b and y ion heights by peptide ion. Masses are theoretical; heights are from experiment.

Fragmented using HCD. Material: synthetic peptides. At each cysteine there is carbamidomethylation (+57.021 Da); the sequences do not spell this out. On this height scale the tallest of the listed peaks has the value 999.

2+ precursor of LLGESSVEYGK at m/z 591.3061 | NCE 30
147.113	113	y1
204.134	104	y2
227.175	347	b2
284.197	49	b3
367.198	139	y3
413.239	27	b4
478.222	23	y9 2+
496.240	95	y4
534.764	66	y10 2+
595.309	48	y5
682.341	93	y6
769.373	216	y7
898.415	77	y8
955.437	999	y9
1068.521	154	y10

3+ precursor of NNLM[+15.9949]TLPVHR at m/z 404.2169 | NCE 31
156.593	17	y2 2+
175.119	184	y1
229.093	117	b2
254.653	205	y4 2+
311.195	12	y5 2+
312.178	174	y2
342.177	87	b3
361.719	8	y6 2+
411.246	114	y3
435.237	27	y7 2+
489.213	48	b4
508.299	999	y4
590.260	25	b5
621.383	73	y5
722.431	131	y6
869.466	18	y7

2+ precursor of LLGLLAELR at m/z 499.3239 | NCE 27
175.119	14	y1
227.175	258	b2
284.197	214	b3
288.203	53	y2
301.187	10	y5 2+
357.729	6	y6 2+
386.240	4	y7 2+
397.281	83	b4
417.246	40	y3
442.782	26	y8 2+
488.283	215	y4
510.365	15	b5
581.402	3	b6
601.367	333	y5
710.445	3	b7
714.451	62	y6
771.472	999	y7
823.529	1	b8
884.556	96	y8

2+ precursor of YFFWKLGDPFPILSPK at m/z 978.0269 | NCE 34
147.113	119	y1
244.166	539	y2
311.139	961	b2
331.198	386	y3
444.282	156	y4
458.207	435	b3
644.287	120	b4
654.419	423	y6
656.387	110	y12 2+
749.427	46	y13 2+
801.487	24	y7
822.961	26	y14 2+
885.466	209	b6
898.540	999	y8
942.487	50	b7
1013.567	71	y9
1057.514	133	b8
1070.588	455	y10
1183.672	407	y11
1301.635	128	b10
1311.767	210	y12
1497.846	106	y13
1511.772	27	b12
1644.915	29	y14

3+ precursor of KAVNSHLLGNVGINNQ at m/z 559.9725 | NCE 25
147.076	331	y1
261.119	169	y2
299.208	9	b3
319.174	19	b6 2+
375.162	103	y3
375.716	48	b7 2+
413.251	10	b4
432.259	41	b8 2+
460.769	27	b9 2+
517.791	252	b10 2+
567.325	379	b11 2+
595.836	999	b12 2+
637.342	30	b6
652.378	671	b13 2+
709.399	423	b14 2+
750.426	27	b7
766.421	297	b15 2+
775.408	32	y15 2+
863.510	27	b8
1133.643	19	b11
1190.664	24	b12

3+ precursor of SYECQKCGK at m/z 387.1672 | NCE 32
147.113	999	y1
204.134	461	y2
251.103	117	b2
364.165	971	y3
390.678	289	y6 2+
455.199	199	y7 2+
492.260	470	y4
536.731	177	y8 2+
620.318	252	y5
780.349	302	y6
909.392	96	y7

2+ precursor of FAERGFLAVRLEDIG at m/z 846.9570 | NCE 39
189.123	59	y2
219.113	298	b2
348.155	78	b3
504.257	145	b4
574.322	236	b10 2+
673.383	147	y12 2+
695.385	186	b12 2+
752.899	999	b13 2+
821.430	109	b7
872.484	203	y8
892.468	308	b8
985.568	117	y9
991.536	118	b9
1189.658	333	y11

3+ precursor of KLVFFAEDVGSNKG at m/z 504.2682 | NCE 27
203.108	6	y4 2+
204.134	61	y2
231.619	11	y5 2+
242.186	21	b2
281.153	67	y6 2+
318.177	54	y3
338.667	11	y7 2+
341.255	126	b3
353.718	26	b6 2+
403.188	12	y8 2+
405.209	108	y4
418.239	19	b7 2+
438.707	5	y9 2+
462.231	999	y5
475.753	34	b8 2+
488.323	175	b4
512.241	4	y10 2+
561.299	150	y6
585.775	4	y11 2+
635.392	274	b5
676.326	210	y7
706.429	236	b6
805.369	67	y8
835.471	77	b7
876.406	26	y9
950.498	459	b8
1023.474	4	y10
1049.567	8	b9

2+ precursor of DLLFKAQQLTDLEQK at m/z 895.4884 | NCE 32
147.113	169	y1
229.118	999	b2
275.171	286	y2
342.202	821	b3
404.214	102	y3
489.271	142	b4
517.298	316	y4
579.830	22	b10 2+
617.366	51	b5
632.325	168	y5
637.343	47	b11 2+
651.357	292	y11 2+
688.403	267	b6
724.891	273	y12 2+
733.373	264	y6
781.433	155	y13 2+
816.461	141	b7
837.975	63	y14 2+
846.457	227	y7
944.520	84	b8
974.515	175	y8
1057.604	54	b9
1102.574	221	y9
1158.652	44	b10
1173.611	772	y10
1273.679	170	b11
1301.706	393	y11
1386.763	28	b12
1448.774	258	y12
1515.805	45	b13
1561.858	26	y13

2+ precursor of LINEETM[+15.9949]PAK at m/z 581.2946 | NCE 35
147.113	171	y1
218.150	48	y2
227.175	389	b2
315.203	630	y3
341.218	114	b3
462.238	137	y4
468.211	31	y8 2+
470.261	22	b4
524.753	21	y9 2+
563.286	278	y5
599.304	161	b5
692.328	281	y6
821.371	226	y7
935.414	999	y8
1048.498	80	y9

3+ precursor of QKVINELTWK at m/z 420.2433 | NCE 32
147.113	463	y1
217.624	30	y3 2+
257.161	45	b2
274.166	23	y4 2+
333.192	704	y2
356.229	194	b3
356.703	10	b6 2+
434.240	999	y3
469.313	55	b4
547.324	401	y4
565.832	18	y9 2+
583.356	18	b5
676.366	192	y5
712.399	58	b6
790.409	136	y6
903.493	75	y7
1002.562	26	y8

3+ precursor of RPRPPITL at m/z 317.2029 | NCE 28
132.102	842	y1
205.635	70	b3 2+
233.150	209	y2
254.161	711	b2
302.688	455	b5 2+
346.234	180	y3
359.230	999	b6 2+
409.753	518	b7 2+
410.262	289	b3
604.368	63	b5
717.452	50	b6